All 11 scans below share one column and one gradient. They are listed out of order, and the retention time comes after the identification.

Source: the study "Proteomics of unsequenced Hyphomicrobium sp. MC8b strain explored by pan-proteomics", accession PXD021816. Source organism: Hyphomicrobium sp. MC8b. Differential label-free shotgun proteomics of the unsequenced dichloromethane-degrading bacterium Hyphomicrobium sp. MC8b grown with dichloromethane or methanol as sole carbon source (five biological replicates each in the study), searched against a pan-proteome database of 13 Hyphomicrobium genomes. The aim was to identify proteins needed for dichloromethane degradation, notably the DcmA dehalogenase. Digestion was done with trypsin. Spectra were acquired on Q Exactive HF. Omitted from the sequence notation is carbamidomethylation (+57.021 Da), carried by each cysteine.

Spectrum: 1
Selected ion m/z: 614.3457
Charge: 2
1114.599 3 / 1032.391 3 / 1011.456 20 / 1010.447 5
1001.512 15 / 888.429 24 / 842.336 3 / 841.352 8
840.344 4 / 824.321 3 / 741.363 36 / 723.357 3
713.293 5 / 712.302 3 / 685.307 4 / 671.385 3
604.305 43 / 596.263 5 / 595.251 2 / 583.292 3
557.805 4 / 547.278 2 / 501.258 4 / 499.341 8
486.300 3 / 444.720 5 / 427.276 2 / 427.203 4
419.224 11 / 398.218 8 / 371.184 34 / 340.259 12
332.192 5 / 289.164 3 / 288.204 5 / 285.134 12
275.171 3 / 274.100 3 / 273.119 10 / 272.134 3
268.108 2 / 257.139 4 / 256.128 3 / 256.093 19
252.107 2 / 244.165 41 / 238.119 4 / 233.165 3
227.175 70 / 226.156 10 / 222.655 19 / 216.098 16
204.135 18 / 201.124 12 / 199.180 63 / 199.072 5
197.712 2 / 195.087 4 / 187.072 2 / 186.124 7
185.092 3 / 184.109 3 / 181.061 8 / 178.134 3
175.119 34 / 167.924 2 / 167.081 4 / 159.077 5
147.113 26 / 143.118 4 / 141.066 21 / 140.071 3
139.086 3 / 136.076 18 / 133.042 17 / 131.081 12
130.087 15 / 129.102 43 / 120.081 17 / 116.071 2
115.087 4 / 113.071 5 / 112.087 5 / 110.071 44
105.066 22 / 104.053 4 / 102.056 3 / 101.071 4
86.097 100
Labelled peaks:
y1	147.113
y2	204.135
y3	275.171
y4	332.192
y5	419.224
y6	547.278
y7	604.305
y8	741.363
y8++	371.184
y9	888.429
y9++	444.720
y10	1001.512
y10++	501.258
y11	1114.599
y11++	557.805
b2	227.175
b3	340.259
y1-H2O	129.102
y1-NH3	130.087
y2-H2O	186.124
y8-H2O	723.357
a2	199.180
int(HG)	195.087
int(QS)	216.098
int(FH-CO)	257.139
int(GQS)	273.119
int(FH)	285.134
int(LFH)	398.218
imm. L/I	86.097
imm. Q	101.071
imm. H	110.071
imm. F	120.081
Sequence: ILLFHGQSGAGK - 0.99
tR = 33.5 min

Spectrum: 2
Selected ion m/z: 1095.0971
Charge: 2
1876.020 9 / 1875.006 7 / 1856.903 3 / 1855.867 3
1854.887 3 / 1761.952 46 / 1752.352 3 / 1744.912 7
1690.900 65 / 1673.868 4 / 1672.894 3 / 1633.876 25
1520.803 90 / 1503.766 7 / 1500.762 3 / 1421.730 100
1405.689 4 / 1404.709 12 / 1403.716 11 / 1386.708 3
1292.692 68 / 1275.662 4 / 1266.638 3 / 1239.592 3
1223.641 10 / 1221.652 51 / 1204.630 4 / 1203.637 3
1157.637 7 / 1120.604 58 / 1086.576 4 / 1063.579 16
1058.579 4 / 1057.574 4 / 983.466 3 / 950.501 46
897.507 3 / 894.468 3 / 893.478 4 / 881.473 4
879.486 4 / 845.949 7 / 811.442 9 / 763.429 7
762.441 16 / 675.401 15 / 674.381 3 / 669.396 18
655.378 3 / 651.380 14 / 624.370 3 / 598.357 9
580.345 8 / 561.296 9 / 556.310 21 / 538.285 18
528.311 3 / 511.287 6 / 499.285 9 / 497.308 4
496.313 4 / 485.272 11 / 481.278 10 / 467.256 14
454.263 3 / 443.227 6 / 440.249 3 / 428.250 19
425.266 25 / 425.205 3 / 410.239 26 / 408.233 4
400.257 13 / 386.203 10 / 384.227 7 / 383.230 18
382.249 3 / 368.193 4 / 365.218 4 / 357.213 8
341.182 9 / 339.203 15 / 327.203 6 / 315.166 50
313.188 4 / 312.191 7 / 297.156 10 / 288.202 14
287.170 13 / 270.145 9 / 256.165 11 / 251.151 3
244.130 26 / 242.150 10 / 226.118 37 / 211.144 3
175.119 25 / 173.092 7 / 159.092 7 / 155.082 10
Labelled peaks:
y1	175.119
y2	288.202
y3	425.266
y5	675.401
y6	762.441
y7	893.478
y8	950.501
y9	1063.579
y10	1120.604
y11	1221.652
y12	1292.692
y13	1421.730
y14	1520.803
y15	1633.876
y16	1690.900
y16++	845.949
y17	1761.952
y17++	881.473
y18	1875.006
b2	173.092
b3	244.130
b4	315.166
b5	428.250
b6	499.285
b7	556.310
b8	669.396
b10	897.507
y3-NH3	408.233
y11-H2O	1203.637
y11-NH3	1204.630
y12-NH3	1275.662
y13-H2O	1403.716
y13-NH3	1404.709
y14-NH3	1503.766
y16-H2O	1672.894
y16-NH3	1673.868
y17-NH3	1744.912
b2-H2O	155.082
b3-H2O	226.118
b4-H2O	297.156
b5-H2O	410.239
b6-H2O	481.278
b8-H2O	651.380
b10-H2O	879.486
a4	287.170
a5	400.257
a7	528.311
parent-NH3++	1086.576
int(LAG)	242.150
int(HI)	251.151
int(AAL)	256.165
int(ALAG)	313.188
int(AALA)	327.203
int(TAAL)	357.213
y18 isotope	1876.020
Sequence: ATAALAGLVEATGLGMSHIHLR - 0.99
tR = 78.8 min

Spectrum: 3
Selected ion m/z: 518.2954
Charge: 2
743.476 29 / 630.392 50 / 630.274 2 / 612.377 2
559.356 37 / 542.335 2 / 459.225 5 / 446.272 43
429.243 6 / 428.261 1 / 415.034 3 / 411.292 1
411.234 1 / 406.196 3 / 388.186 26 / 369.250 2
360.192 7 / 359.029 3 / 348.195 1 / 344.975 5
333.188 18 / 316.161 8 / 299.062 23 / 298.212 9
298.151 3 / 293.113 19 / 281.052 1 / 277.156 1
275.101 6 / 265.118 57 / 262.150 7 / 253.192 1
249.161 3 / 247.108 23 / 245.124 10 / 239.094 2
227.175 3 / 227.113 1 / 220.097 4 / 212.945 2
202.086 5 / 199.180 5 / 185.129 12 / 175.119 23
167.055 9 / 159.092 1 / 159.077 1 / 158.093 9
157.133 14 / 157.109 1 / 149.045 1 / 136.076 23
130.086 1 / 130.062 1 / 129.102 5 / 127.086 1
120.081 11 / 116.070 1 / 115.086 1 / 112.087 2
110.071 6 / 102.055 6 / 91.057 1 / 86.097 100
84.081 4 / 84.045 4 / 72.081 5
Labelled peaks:
y1	175.119
y2	262.150
y3	333.188
y4	446.272
y5	559.356
y6	630.392
y7	743.476
b2	293.113
b3	406.196
y1-H2O	157.109
y1-NH3	158.093
y2-NH3	245.124
y3-NH3	316.161
y4-H2O	428.261
y4-NH3	429.243
y6-H2O	612.377
b2-H2O	275.101
b3-H2O	388.186
b4-H2O	459.225
a1	102.055
a2	265.118
int(LA-CO)	157.133
int(AS)	159.077
int(LA)	185.129
int(IL-CO)	199.180
int(IL)	227.175
int(YL-CO)	249.161
int(YL)	277.156
int(LAI)	298.212
int(AILA)	369.250
imm. E-H2O	84.045
imm. L/I	86.097
imm. R-NH3	112.087
imm. Y	136.076
Sequence: EYLAILASR - 0.99
tR = 63.0 min

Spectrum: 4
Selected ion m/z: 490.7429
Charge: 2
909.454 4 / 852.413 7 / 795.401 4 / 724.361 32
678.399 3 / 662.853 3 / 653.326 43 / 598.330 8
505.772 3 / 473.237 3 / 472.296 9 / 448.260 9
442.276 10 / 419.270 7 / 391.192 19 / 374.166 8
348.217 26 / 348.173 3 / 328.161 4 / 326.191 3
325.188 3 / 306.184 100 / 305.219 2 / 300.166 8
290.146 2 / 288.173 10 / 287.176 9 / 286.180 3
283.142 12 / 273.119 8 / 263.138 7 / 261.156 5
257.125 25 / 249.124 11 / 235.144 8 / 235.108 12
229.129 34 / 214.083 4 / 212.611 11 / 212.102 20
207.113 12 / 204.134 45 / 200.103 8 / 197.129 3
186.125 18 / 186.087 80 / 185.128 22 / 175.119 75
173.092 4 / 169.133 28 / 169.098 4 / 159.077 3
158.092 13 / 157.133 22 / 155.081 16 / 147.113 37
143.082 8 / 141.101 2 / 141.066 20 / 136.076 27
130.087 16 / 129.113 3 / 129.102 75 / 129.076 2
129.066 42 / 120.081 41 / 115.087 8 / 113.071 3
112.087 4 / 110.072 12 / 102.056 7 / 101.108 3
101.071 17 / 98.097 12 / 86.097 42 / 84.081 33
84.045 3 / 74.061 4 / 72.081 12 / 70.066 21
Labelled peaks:
y1	175.119
y2	290.146
y3	391.192
y5	653.326
y6	724.361
y7	795.401
y8	852.413
b2	129.066
b3	186.087
b4	257.125
b5	328.161
y2-NH3	273.119
y3-NH3	374.166
y4-NH3	473.237
a2	101.071
a3	158.092
a4	229.129
a5	300.166
int(GAA)	200.103
imm. V	72.081
imm. T	74.061
imm. R-NH3	112.087
imm. R	129.113
imm. Y	136.076
Sequence: AGGAAYVTDR - 0.99
tR = 18.2 min

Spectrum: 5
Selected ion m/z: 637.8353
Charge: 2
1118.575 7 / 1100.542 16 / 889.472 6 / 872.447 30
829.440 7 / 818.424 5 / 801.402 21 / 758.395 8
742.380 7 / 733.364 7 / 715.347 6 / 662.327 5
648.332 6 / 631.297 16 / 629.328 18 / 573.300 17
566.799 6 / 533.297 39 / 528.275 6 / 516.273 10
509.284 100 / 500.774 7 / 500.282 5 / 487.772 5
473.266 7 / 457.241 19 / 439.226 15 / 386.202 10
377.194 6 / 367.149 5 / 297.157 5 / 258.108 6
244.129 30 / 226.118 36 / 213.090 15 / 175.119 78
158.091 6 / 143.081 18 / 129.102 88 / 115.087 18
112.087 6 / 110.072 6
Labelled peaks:
y1	175.119
y4	533.297
y5	648.332
y7	818.424
y8	889.472
y9++	509.284
y10++	566.799
b2	143.081
b3	258.108
b4	386.202
b5	457.241
b6	528.275
b8	742.380
b11	1100.542
y1-NH3	158.091
y4-NH3	516.273
y5-NH3	631.297
y7-NH3	801.402
y8-NH3	872.447
y9-H2O++	500.282
y9-NH3++	500.774
b5-H2O	439.226
a2	115.087
parent-NH3++	629.328
int(DK)	244.129
imm. R-NH3	112.087
Sequence: AADKAAVDAMRR - 0.99
tR = 12.6 min

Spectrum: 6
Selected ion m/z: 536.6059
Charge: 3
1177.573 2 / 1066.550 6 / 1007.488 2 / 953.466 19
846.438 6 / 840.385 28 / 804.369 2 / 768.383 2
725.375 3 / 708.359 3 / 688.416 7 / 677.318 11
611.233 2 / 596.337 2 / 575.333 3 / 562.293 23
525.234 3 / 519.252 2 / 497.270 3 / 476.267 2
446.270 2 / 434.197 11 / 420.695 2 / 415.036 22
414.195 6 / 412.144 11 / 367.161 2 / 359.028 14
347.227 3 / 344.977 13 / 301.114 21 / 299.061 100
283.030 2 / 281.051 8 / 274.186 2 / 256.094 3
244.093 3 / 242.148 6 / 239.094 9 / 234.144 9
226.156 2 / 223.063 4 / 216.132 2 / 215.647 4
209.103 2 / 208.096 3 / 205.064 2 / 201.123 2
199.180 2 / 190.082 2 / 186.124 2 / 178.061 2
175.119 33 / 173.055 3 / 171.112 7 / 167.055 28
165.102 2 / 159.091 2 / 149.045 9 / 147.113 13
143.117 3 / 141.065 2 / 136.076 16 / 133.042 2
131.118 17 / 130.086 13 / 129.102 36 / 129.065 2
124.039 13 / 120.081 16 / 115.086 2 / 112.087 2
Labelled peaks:
y1	175.119
y4	434.197
y5	562.293
y6	677.318
y7	840.385
y7++	420.695
y8	953.466
y9	1066.550
b2	242.148
b4	414.195
y10-NH3	1177.573
b5-NH3	525.234
int(QGD)	301.114
imm. R-NH3	112.087
imm. Y	136.076
Sequence: LQGDQLIYDKSGDR - 0.99
tR = 34.1 min

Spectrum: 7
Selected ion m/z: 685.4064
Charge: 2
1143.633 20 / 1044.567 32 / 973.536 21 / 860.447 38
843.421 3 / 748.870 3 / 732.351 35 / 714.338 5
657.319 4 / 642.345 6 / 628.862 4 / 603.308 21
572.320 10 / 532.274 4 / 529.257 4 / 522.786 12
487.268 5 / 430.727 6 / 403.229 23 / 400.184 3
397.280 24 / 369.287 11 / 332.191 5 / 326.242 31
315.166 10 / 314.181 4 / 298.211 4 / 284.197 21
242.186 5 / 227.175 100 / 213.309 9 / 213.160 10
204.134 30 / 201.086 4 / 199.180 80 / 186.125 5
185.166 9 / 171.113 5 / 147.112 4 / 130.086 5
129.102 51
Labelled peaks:
y1	147.112
y2	204.134
y3	332.191
y4	403.229
y5	532.274
y6	603.308
y7	732.351
y8	860.447
y8++	430.727
y9	973.536
y9++	487.268
y10	1044.567
y10++	522.786
y11	1143.633
y11++	572.320
y12++	628.862
b2	227.175
b3	326.242
b4	397.280
y1-H2O	129.102
y1-NH3	130.086
y2-H2O	186.125
y3-H2O	314.181
y3-NH3	315.166
y7-H2O	714.338
y8-NH3	843.421
a2	199.180
a4	369.287
int(VA)	171.113
int(LV-CO)	185.166
int(EA)	201.086
int(LV)	213.160
int(LK)	242.186
int(LVA)	284.197
int(AEAQ)	400.184
Sequence: ILVALKEAEAQGK - 0.99
tR = 37.8 min

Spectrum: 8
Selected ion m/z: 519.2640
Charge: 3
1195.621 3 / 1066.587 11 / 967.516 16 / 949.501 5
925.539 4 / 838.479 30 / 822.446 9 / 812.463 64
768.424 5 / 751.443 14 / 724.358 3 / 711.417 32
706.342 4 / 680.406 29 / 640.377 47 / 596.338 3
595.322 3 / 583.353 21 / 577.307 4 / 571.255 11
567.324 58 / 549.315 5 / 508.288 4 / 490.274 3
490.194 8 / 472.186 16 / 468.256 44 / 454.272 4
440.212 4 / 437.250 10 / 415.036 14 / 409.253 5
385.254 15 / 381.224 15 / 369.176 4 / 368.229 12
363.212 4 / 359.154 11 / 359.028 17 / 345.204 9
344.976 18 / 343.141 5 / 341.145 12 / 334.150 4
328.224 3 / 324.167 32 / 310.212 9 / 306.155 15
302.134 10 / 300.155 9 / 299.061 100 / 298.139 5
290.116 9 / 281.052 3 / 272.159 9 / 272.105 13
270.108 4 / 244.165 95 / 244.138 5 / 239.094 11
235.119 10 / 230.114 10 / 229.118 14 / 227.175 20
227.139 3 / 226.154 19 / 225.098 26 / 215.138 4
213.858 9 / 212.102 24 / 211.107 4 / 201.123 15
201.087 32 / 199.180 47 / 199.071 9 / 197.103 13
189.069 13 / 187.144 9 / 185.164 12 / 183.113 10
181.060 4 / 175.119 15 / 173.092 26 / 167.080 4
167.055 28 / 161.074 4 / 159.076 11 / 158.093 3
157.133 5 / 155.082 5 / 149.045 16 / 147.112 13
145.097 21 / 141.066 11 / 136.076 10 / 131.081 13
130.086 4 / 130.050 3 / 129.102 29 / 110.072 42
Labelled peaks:
y1	147.112
y2	244.165
y3	381.224
y4	468.256
y5	567.324
y6	680.406
y7	751.443
y8	838.479
y9	967.516
y10	1066.587
y11	1195.621
b2	189.069
b3	290.116
b5	490.194
y1-H2O	129.102
y1-NH3	130.086
y2-H2O	226.154
y2-NH3	227.139
y3-H2O	363.212
y5-H2O	549.315
y9-H2O	949.501
b3-H2O	272.105
b4-H2O	343.141
b5-H2O	472.186
b6-H2O	571.255
a2	161.074
int(GTA-H2O)	212.102
int(GTA)	230.114
int(SAL)	272.159
int(AEV)	300.155
int(TAE)	302.134
int(VSH-H2O)	306.155
int(VSH)	324.167
int(GTAE)	359.154
int(LVSH)	437.250
imm. H	110.072
Sequence: MGTAEVESALVSHPK - 0.99
tR = 42.8 min

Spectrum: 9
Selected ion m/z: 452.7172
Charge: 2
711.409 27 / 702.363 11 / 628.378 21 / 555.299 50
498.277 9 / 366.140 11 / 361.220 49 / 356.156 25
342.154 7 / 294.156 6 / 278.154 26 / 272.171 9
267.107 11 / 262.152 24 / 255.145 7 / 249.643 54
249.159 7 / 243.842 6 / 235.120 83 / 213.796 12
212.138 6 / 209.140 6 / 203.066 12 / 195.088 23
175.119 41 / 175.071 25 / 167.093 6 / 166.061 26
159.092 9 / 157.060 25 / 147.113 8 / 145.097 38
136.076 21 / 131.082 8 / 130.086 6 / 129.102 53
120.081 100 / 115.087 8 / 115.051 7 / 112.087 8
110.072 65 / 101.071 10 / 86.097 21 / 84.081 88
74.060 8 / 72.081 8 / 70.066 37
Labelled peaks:
y1	175.119
y2	262.152
y3	361.220
y4	498.277
y4++	249.643
y5	555.299
y5++	278.154
y6	702.363
b2	203.066
a2	175.071
int(GH-CO)	167.093
int(GH)	195.088
int(GHV)	294.156
int(FGH)	342.154
imm. V	72.081
imm. H	110.072
imm. R-NH3	112.087
imm. F	120.081
Sequence: SDFGHVSR - 0.99
tR = 12.1 min

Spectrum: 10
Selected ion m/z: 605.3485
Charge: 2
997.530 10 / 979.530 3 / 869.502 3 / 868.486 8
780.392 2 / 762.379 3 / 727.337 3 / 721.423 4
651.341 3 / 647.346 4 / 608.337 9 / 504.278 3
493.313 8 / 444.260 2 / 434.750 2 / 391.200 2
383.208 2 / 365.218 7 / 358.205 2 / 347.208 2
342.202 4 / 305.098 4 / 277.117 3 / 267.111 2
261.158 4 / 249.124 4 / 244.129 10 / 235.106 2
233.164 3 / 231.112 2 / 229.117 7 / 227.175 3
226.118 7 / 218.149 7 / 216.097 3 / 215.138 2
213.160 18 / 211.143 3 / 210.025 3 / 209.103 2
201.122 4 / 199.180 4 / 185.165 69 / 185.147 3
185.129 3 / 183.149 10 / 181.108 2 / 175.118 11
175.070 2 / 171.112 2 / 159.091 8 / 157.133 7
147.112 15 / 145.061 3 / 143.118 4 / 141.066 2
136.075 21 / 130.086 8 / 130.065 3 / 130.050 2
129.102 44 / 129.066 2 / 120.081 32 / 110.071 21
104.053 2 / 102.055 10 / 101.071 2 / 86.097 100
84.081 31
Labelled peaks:
y1	147.112
y2	218.149
y3	365.218
y4	493.313
y5	608.337
y6	721.423
y7	868.486
y7++	434.750
y8	997.530
b2	213.160
b3	342.202
y1-H2O	129.102
y1-NH3	130.086
y2-NH3	201.122
y3-H2O	347.208
y8-H2O	979.530
a2	185.165
int(VE)	229.117
int(FL-CO)	233.164
int(DK)	244.129
int(EF-CO)	249.124
int(FL)	261.158
int(EF)	277.117
int(DKF)	391.200
int(FLDK)	504.278
imm. K-NH3	84.081
imm. L/I	86.097
imm. E	102.055
imm. F	120.081
Sequence: LVEFLDKFAK - 0.99
tR = 63.2 min

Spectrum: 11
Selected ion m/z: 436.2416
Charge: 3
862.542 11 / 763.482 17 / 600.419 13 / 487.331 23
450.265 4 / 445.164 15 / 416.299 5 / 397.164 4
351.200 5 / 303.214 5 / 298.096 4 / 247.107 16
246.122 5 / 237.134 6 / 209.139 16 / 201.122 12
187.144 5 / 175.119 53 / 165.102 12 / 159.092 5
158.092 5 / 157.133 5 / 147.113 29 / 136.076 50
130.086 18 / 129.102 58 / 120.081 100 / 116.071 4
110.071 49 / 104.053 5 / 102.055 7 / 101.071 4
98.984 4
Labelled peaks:
y1	175.119
y2	303.214
y3	416.299
y4	487.331
y5	600.419
y6	763.482
y7	862.542
b3	445.164
y1-NH3	158.092
int(HV-CO)	209.139
int(HV)	237.134
int(CH)	298.096
int(CHV)	397.164
imm. H	110.071
imm. F	120.081
imm. Y	136.076
Sequence: FCHVYLALKR - 0.99
tR = 33.5 min